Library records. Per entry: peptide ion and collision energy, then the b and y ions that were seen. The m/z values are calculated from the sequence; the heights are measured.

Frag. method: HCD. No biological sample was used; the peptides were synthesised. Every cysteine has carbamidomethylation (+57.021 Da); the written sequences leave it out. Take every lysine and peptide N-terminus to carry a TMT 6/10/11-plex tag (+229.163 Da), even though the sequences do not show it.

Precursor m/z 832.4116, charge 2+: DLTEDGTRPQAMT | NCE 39
120.066 2 y1
251.106 3 y2
345.197 100 b1
450.202 1 y4
458.281 26 b2
547.254 13 y5
559.329 22 b3
671.844 3 b10²⁺
688.371 19 b4
703.356 3 y6
707.362 3 b11²⁺
772.882 3 b12²⁺
803.398 36 b5
804.403 8 y7
860.420 12 b6
861.425 51 y8
961.468 7 b7
976.452 6 y9
1105.494 4 y10
1206.542 5 y11
1319.626 8 y12

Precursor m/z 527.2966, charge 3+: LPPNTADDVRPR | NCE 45
175.119 37 y1
214.640 2 y3²⁺
264.174 61 y4²⁺
272.172 31 y2
321.688 8 y5²⁺
343.254 100 b1
414.720 2 y7²⁺
428.273 2 y3
440.307 8 b2
465.244 3 y8²⁺
522.265 3 y9²⁺
527.341 14 y4
570.791 11 y10²⁺
619.318 4 y11²⁺
642.368 7 y5
651.403 10 b4
757.395 3 y6
828.432 3 y7
929.480 2 y8
1043.523 3 y9
1140.576 2 y10

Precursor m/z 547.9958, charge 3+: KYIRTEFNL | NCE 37
132.102 73 y1
246.145 33 y2
294.218 50 b1²⁺
375.749 57 b2²⁺
432.291 73 b3²⁺
560.866 10 b5²⁺
587.428 13 b1
625.387 100 b6²⁺
698.921 40 b7²⁺
755.943 77 b8²⁺
779.405 10 y6
863.576 7 b3
892.489 13 y7
1055.552 20 y8

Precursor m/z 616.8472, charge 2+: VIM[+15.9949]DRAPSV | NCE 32
205.118 7 y2
302.171 89 y3
329.239 84 b1
373.208 16 y4
430.747 74 b5²⁺
442.323 37 b2
466.265 40 b6²⁺
514.792 9 b7²⁺
529.309 100 y5
558.308 21 b8²⁺
589.358 9 b3
644.336 13 y6
704.385 38 b4
791.372 11 y7
904.456 35 y8

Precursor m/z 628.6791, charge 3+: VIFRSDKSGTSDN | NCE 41
133.061 36 y1
248.088 15 y2
329.239 65 b1
335.120 3 y3
373.250 20 b4²⁺
416.766 6 b5²⁺
442.323 67 b2
474.279 100 b6²⁺
589.391 25 b3
721.857 6 y11²⁺
724.935 3 b9²⁺
778.399 9 y12²⁺
937.479 10 y7
947.551 15 b6